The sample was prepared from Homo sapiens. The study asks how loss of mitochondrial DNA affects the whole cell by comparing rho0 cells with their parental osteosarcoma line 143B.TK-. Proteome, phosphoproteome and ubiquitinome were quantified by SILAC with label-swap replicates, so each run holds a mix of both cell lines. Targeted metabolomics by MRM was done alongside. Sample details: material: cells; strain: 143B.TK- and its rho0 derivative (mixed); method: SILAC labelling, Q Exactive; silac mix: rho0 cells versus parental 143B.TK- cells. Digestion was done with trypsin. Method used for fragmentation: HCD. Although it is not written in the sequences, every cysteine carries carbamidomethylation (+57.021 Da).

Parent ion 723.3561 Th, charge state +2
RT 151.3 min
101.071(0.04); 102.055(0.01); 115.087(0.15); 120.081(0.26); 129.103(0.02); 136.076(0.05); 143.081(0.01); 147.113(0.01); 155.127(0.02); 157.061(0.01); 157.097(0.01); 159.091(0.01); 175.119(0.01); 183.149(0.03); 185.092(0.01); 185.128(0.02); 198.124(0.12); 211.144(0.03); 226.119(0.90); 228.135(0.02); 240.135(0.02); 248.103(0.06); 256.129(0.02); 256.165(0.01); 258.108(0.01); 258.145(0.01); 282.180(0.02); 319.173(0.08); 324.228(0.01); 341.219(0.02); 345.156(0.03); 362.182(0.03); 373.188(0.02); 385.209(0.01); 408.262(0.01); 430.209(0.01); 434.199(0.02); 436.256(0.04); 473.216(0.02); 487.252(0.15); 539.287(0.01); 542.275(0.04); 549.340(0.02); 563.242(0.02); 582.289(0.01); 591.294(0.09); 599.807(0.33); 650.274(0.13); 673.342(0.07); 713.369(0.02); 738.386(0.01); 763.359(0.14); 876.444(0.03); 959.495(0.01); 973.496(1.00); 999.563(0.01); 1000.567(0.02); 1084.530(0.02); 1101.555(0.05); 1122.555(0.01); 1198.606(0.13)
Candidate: [+43.0058]-GFPQPILSEDGSR
Confidence: 99%
PTMs: carbamylation on the N-terminus
Theoretical neutral mass: 1444.6947 Da
Matched intensity: 87%
Source protein: Myoferlin (MYOF, Q9NZM1)
Residues the ladder does not order: G11-S12
Annotated peaks:
ion	m/z
y1	175.119
y3	319.173
y4	434.199
y5	563.242
y6	650.274
y7	763.359
y8	876.444
y9	973.496
y9++	487.252
y10	1101.555
y11	1198.606
y11++	599.807
y12++	673.342
b2	248.103
b3	345.156
b4	473.216
y8-NH3++	430.209
y10-NH3	1084.530
y10-H2O++	542.275
y11-NH3++	591.294
int PI-CO	183.149
int PQ-CO	198.124
int PI	211.144
int PQ	226.119
int PIL	324.228
int FPQ	373.188
int PQPI	436.256
int PQPIL	549.340
imm. Q	101.071
imm. E	102.055
imm. F	120.081